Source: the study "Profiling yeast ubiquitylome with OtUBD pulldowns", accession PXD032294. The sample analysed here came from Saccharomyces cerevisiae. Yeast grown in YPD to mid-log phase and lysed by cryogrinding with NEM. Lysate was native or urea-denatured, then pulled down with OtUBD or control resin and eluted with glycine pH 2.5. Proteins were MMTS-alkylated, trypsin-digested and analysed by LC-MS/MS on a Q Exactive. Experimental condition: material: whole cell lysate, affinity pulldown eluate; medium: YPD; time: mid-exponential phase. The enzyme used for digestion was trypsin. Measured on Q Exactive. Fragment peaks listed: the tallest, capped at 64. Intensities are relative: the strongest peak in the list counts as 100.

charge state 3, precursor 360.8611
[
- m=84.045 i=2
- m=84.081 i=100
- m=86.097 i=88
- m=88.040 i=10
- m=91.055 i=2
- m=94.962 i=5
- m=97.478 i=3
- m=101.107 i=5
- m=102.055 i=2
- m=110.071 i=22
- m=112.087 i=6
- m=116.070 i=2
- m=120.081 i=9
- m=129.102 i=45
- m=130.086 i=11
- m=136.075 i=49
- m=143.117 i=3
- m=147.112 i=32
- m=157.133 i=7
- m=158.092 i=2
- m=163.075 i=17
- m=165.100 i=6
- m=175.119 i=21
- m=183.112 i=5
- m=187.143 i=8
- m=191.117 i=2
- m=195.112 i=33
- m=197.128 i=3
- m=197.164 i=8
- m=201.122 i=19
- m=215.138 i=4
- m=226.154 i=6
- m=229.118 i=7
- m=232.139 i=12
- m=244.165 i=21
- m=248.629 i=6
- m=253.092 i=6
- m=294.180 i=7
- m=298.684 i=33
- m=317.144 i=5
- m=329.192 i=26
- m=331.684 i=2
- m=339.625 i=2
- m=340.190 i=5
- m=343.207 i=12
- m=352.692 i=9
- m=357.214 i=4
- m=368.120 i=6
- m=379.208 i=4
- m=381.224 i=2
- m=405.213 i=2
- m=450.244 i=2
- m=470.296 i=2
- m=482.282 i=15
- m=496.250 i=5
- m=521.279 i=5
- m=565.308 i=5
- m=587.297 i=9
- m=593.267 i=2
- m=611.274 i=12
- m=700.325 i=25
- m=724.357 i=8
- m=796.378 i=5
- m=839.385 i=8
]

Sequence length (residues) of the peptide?
The peptide is 9 residues long.

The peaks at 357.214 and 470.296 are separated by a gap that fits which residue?
The distance between the peaks is 113.082, which fits the residue mass of leucine or isoleucine (L/I), 113.084.

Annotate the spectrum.
84.081 K-17 immonium
86.097 L/I immonium
129.102 y1-18
147.112 y1
110.071 H immonium
244.165 y2
611.274 y5
130.086 y1-17
88.040 D immonium
724.357 y6
839.385 y7
248.629 y4(2+)
226.154 y2-18
368.120 int. DDH
496.250 y4
101.107 a1
357.214 b3
191.117 y3(2+)
593.267 y5-18
381.224 y3
470.296 b4

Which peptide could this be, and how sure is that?
KLDLDDHPK
Confidence: very high, 99%
Could also be: -

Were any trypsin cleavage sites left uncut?
Missed cleavage count: 1; located after K1.